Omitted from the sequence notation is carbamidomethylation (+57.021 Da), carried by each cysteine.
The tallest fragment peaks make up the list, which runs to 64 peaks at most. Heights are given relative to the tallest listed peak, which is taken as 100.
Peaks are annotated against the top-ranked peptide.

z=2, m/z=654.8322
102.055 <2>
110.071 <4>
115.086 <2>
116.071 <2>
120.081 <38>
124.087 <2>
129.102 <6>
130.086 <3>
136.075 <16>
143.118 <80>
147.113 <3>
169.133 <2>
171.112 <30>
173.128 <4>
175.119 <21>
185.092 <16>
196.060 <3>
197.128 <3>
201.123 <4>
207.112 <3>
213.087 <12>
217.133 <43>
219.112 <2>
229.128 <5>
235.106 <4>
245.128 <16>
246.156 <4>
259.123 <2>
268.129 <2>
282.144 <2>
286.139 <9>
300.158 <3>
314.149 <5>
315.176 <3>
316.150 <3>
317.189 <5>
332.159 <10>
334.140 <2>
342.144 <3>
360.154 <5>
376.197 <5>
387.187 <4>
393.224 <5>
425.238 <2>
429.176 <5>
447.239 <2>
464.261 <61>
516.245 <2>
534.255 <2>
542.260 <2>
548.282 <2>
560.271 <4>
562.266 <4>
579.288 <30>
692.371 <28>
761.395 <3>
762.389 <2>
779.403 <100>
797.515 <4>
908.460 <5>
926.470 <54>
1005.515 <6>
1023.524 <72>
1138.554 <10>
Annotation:
mz,ion
175.119,y1
246.156,y2
393.224,y3
464.261,y4
579.288,y5
692.371,y6
779.403,y7
926.470,y8
1023.524,y9
1138.554,y10
171.112,b2
286.139,b3
229.128,y2-NH3
376.197,y3-NH3
562.266,y5-NH3
761.395,y7-H2O
908.460,y8-H2O
1005.515,y9-H2O
268.129,b3-H2O
143.118,a2
173.128,int SL-CO
185.092,int DP-CO
201.123,int SL
207.112,int FS-CO
213.087,int DP
217.133,int PF-CO
219.112,int AF
235.106,int FS
245.128,int PF
314.149,int PFS-H2O
316.150,int SLD
332.159,int PFS
334.140,int DAF
360.154,int DPF
387.187,int SLDA
560.271,int PFSLD
120.081,imm. F
Interpretation: GIDPFSLDAFAR (prob. 99%)
Calculated monoisotopic mass: 1307.6510 Da | Bonds covered: 10 of 11 | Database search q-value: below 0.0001 | Source protein: Putative chaperonin containing t-complex protein 1, zeta subunit, tcpz (G4V5L4) | Location: 303-314 | Organism: Schistosoma mansoni | Precursor neutral mass: 1307.650 Da

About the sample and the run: The analysed material came from Schistosoma mansoni. Sample details: material: male posterior third (back end); time: adult, 45 days after mouse infection; sex: male. The proteins were cleaved with trypsin.